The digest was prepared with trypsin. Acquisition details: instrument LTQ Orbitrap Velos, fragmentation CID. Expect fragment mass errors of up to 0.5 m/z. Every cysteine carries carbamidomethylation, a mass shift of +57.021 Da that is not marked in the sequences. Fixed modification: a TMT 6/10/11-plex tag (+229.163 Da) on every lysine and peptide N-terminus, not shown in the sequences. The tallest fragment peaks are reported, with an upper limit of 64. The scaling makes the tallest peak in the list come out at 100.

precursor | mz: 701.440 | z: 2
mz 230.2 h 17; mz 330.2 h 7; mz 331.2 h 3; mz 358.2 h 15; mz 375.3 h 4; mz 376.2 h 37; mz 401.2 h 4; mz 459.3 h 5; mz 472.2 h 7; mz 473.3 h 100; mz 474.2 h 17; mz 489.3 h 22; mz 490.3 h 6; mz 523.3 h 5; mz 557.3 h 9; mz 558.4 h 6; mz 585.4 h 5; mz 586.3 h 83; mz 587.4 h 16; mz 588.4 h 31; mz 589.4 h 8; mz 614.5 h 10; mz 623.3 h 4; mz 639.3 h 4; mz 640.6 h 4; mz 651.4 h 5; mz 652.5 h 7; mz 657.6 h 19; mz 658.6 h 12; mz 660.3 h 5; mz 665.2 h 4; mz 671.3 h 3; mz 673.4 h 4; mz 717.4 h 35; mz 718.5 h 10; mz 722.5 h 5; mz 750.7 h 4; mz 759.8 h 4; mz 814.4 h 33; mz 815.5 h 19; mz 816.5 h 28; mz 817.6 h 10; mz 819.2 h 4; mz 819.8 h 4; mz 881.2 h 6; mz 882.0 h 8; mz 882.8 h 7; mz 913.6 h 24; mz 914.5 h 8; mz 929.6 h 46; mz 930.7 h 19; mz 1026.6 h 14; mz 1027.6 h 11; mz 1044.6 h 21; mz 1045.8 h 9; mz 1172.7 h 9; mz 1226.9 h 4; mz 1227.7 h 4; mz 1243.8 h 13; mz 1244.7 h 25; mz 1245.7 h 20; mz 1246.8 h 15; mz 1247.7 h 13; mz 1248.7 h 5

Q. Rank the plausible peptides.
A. QDLVEVLK
Probability correct: 0.99
Alternative assignments: none found

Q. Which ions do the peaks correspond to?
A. b2 473.3; b3 586.3; y6 929.6; y1 376.2; y4 717.4; b5 814.4; y3 588.4; y5 816.5; b6 913.6; y2 489.3; y7 1044.6; b5 isotope 815.5; y6 isotope 930.7; b2 isotope 474.2; b3 isotope 587.4; b1 358.2; b7 1026.6; y4 isotope 718.5; y5 isotope 817.6; y7 isotope 1045.8; b6 isotope 914.5; y3 isotope 589.4; a1 330.2; y2 isotope 490.3